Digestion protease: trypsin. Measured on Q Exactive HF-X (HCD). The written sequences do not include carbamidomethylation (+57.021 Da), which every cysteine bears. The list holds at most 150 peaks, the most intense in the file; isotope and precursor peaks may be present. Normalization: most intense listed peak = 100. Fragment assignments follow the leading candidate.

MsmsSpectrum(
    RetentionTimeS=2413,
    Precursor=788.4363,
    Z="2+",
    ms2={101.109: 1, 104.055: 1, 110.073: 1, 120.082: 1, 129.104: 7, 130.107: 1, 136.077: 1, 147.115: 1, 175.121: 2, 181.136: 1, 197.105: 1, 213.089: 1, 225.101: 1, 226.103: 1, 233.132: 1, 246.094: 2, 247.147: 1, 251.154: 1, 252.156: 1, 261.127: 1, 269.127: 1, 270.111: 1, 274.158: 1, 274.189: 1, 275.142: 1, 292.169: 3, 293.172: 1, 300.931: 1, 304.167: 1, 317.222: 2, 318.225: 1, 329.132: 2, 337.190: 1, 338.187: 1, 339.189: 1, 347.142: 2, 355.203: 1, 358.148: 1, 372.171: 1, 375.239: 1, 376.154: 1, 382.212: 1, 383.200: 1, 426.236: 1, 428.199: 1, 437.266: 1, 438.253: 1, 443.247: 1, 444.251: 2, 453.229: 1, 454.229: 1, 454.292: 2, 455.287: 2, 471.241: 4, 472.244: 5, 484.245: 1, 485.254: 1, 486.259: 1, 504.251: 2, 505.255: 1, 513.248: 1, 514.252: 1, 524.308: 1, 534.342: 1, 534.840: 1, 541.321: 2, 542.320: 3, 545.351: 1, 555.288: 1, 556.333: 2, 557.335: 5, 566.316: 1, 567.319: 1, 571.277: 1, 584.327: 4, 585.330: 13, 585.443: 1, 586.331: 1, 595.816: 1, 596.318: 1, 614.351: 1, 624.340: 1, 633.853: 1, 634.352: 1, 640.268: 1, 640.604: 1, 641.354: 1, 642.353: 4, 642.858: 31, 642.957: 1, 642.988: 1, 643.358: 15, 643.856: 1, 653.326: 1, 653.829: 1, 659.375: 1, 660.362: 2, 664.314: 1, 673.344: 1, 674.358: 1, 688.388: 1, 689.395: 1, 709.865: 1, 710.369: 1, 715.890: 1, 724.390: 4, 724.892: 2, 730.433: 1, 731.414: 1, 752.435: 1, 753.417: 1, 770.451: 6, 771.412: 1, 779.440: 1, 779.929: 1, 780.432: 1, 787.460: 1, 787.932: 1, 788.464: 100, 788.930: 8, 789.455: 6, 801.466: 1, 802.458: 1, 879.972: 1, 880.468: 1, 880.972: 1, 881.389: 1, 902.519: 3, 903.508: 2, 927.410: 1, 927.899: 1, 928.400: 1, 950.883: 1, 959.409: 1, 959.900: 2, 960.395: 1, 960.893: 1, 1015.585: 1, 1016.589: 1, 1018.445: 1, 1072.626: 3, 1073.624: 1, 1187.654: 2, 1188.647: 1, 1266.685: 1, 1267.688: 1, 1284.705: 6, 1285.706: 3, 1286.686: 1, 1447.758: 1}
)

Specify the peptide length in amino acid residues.
15 residues.

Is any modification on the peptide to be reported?
Yes, the peptide has deamidation on N4.

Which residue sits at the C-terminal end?
Arginine, i.e. R.

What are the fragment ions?
101.109,a1
136.077,imm. Y
175.121,y1
213.089,internal PN(+0.98)
233.132,internal YP-CO
261.127,internal YP
270.111,internal PN(+0.98)G
274.158,b2-H2O
274.189,y2
275.142,b2-NH3
292.169,b2
293.172,b2 13C
375.239,y3
376.154,internal YPN(+0.98)
383.200,internal PN(+0.98)GI
443.247,y9-NH3 2+
484.245,internal PN(+0.98)GIT
504.251,b4
505.255,b4 13C
545.351,y5
555.288,internal PN(+0.98)GITA
585.330,y12-H2O 2+
633.853,y13-H2O 2+
634.352,y13-H2O 2+ 13C
642.858,y13 2+
643.358,y13 2+ 13C
643.856,y13 2+ 13C2
674.358,b6
724.390,y14 2+
724.892,y14 2+ 13C
730.433,y7
779.929,precursor-NH3 2+
780.432,precursor-NH3 2+ 13C
801.466,y8
902.519,y9
1072.626,y11
1073.624,y11 13C
1187.654,y12
1188.647,y12 13C
1266.685,y13-H2O
1267.688,y13-H2O 13C
1284.705,y13
1285.706,y13 13C

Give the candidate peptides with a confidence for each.
1) KYPN(+0.98)GITAANGLTVR - 99%

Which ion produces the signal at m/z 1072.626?
m/z 1072.626 is y11: the last 11 residues (GITAANGLTVR), charge 1+.